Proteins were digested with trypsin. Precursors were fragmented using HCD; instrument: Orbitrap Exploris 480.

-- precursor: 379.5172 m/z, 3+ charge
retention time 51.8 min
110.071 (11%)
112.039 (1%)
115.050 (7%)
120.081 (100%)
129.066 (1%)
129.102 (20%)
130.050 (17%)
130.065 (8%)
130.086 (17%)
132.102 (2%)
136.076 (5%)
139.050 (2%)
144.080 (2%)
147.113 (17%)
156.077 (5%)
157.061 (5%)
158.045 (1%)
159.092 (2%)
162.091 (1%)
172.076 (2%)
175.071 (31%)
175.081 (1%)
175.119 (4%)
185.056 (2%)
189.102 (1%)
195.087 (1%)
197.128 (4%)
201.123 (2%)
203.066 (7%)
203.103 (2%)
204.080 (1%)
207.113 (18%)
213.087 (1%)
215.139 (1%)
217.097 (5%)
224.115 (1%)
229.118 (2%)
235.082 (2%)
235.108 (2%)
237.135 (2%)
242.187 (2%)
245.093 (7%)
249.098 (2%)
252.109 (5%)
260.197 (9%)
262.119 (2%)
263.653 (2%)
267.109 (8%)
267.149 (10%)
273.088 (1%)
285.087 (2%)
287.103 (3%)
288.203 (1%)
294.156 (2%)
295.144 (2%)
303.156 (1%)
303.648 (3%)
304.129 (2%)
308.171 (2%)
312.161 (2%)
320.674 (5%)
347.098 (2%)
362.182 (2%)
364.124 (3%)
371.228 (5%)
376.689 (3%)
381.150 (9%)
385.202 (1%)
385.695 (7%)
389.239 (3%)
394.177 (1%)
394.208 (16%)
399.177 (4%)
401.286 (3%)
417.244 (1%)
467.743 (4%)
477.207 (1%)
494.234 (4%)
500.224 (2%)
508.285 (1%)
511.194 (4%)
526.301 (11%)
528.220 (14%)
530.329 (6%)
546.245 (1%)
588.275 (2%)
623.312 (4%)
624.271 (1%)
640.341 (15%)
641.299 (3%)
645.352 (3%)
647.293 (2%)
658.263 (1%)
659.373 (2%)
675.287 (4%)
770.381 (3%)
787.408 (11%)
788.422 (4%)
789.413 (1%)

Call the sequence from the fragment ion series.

The precursor at m/z 379.5172 with charge 3+ has a neutral mass of 1135.530 Da.

y series (read from the C-terminus; start 19.018, water plus a proton):
y1 147.113: +128.095 = K
y2 260.197: +113.084 = L/I
y3 389.239: +129.042 = E
y4 526.301: +137.062 = H
y5 640.341: +114.040 = N
y6 787.408: +147.067 = F
What remains between the final y ion and the whole peptide (MH+)? 349.13 = a mass that would fit W + Y

The steps fix [gap 349.13]FNHELK, where a mass stands for residues that they leave open. Leu and Ile weigh the same, so both are written L.

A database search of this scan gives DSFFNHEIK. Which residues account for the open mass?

DSF weighs 349.127, for the gap of 349.13.
Calculated mass 1135.530 Da; observed 1135.530 Da.

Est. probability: 99%
Fragment ions: [(110.07, "immonium H"), (120.08, "immonium F"), (129.10, "y1-H2O"), (130.09, "y1-NH3"), (147.11, "y1"), (175.07, "a2"), (185.06, "b2-H2O"), (203.07, "b2"), (207.11, "internal SF-CO"), (217.10, "internal SF-H2O"), (224.12, "internal NH-CO"), (235.11, "internal SF"), (242.19, "y2-H2O"), (249.10, "internal HE-H2O"), (252.11, "internal NH"), (260.20, "y2"), (262.12, "internal FN"), (263.65, "y4++"), (267.11, "internal HE"), (267.15, "internal FF-CO"), (295.14, "internal FF"), (312.16, "y5-NH3++"), (320.67, "y5++"), (371.23, "y3-H2O"), (381.15, "internal NHE"), (385.20, "y6-H2O++"), (385.70, "y6-NH3++"), (389.24, "y3"), (394.21, "y6++"), (399.18, "internal FNH"), (467.74, "y7++"), (494.23, "internal NHEI"), (508.29, "y4-H2O"), (526.30, "y4"), (528.22, "internal FNHE"), (546.25, "internal FFNH"), (623.31, "y5-NH3"), (640.34, "y5"), (770.38, "y6-NH3"), (787.41, "y6")]